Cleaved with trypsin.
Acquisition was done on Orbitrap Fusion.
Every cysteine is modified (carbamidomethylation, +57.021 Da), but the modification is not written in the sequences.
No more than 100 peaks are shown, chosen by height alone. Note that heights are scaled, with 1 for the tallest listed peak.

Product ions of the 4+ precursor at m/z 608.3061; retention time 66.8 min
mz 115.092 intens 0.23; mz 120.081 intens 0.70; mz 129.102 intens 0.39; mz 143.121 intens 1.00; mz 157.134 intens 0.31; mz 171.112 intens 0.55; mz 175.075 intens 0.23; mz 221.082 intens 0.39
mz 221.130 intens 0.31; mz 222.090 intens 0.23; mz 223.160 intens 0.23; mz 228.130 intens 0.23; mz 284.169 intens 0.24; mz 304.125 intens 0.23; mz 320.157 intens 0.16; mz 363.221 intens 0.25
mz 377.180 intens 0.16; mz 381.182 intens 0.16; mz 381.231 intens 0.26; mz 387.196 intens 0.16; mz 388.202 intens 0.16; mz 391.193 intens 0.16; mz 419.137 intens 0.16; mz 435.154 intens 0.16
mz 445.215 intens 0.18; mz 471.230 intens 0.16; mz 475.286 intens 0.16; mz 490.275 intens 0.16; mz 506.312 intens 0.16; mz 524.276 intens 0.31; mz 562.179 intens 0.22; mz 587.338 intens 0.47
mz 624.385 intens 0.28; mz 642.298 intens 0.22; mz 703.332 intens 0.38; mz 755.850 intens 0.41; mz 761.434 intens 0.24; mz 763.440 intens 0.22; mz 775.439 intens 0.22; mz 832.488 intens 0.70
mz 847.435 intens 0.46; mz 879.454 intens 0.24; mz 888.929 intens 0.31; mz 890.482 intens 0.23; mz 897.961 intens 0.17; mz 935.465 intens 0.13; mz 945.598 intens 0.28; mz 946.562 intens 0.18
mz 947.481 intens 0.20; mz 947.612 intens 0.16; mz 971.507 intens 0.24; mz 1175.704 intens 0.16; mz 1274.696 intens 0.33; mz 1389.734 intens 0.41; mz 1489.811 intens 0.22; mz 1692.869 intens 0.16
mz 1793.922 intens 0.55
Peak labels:
- imm. F, 120.081
- y1-H2O, 129.102
- b2, 171.112
- b3, 228.130
- y2, 284.169
- y3-NH3, 381.182
- y6(2+), 381.231
- b4, 391.193
- b5, 490.275
- y10(2+), 587.338
- y5, 624.385
- y6, 761.434
- y7, 832.488
- y16-NH3(2+), 888.929
- y12, 1389.734
- y15, 1692.869
- y16, 1793.922
Call: GLGYVFTSDTDTEVIAHLLNHK
P(correct): 0.99
Competing matches: none
Modifications: none | Elemental formula: C109H168N28O35 | Calculated mass: 2429.2227 Da | Matched intensity: 37%